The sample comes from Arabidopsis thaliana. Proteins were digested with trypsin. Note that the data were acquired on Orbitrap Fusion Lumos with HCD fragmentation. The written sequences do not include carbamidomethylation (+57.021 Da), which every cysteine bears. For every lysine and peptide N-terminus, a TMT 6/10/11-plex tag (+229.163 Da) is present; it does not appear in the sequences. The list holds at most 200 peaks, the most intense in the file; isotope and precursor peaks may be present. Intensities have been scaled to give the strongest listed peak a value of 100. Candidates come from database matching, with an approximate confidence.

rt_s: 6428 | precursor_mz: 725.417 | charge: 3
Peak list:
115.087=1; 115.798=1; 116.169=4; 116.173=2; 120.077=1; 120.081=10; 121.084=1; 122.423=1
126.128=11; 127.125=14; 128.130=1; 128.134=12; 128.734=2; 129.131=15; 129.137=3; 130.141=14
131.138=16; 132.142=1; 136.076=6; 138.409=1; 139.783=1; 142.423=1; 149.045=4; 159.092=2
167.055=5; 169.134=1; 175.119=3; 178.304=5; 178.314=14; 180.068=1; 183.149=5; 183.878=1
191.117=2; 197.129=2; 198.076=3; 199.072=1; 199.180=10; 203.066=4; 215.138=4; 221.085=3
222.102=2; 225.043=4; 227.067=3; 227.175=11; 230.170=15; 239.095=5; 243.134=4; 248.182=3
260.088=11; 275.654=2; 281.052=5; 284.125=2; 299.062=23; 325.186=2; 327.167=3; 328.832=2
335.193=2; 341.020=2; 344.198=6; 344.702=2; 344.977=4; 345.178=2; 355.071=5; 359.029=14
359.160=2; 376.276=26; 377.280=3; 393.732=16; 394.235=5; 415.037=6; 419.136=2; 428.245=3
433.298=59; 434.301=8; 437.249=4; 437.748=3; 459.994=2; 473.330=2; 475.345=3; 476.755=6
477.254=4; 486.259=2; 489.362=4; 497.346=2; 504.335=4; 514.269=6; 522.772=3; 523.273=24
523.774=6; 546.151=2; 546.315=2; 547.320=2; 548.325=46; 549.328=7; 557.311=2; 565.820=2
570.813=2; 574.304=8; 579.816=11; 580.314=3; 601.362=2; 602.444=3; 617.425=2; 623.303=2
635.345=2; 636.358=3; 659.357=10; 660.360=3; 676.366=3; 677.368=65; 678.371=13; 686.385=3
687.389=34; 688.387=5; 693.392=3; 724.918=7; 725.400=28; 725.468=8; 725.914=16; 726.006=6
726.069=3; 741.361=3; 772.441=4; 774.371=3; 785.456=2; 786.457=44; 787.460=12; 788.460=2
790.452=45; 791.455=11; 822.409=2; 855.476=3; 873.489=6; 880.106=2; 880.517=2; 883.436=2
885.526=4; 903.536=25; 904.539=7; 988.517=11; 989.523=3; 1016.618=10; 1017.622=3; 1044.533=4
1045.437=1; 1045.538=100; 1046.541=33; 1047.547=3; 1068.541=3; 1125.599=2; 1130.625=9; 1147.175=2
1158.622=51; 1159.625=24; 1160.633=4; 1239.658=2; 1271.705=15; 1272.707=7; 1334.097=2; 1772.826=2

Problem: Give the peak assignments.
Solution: 376.276 y1 +K | 433.298 y2 +G | 548.325 y3 +D | 677.368 y4 +E | 790.452 y5 +L | 903.536 y6 +L | 1016.618 y7 +I | 574.304 b3 +ENT | 687.389 b4 +L | 786.457 b5 +V | 873.489 b6 +S | 988.517 b7 +D | 1045.538 b8 +G | 1158.622 b9 +I | 1271.705 b10 +I | 659.357 y4-H2O | 772.441 y5-H2O | 885.526 y6-H2O | 686.385 y11-NH3^2 | 855.476 b6-H2O | 546.315 a3 | 1130.625 a9 | 197.129 internal-TL-H2O | 199.180 internal-II-CO | 203.066 internal-SD | 215.138 internal-TL | 227.175 internal-II | 243.134 internal-LE | 260.088 internal-SDG | 359.160 internal-VSDG | 230.170 tag ion | 126.128 reporter ion | 127.125 reporter ion | 128.130 reporter ion | 128.134 reporter ion | 129.131 reporter ion | 129.137 reporter ion | 130.141 reporter ion | 131.138 reporter ion | 132.142 reporter ion+i | 377.280 y1+i | 434.301 y2+i | 549.328 y3+i | 660.360 y4-H2O+i | 678.371 y4+i | 688.387 b4+i | 787.460 b5+i | 788.460 b5+2i | 791.455 y5+i | 904.539 y6+i | 989.523 b7+i | 1017.622 y7+i | 1046.541 b8+i | 1047.547 b8+2i | 1159.625 b9+i | 1160.633 b9+2i | 1272.707 b10+i

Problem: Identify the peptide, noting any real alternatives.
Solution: ENTLVSDGIILLEDGK, 0.99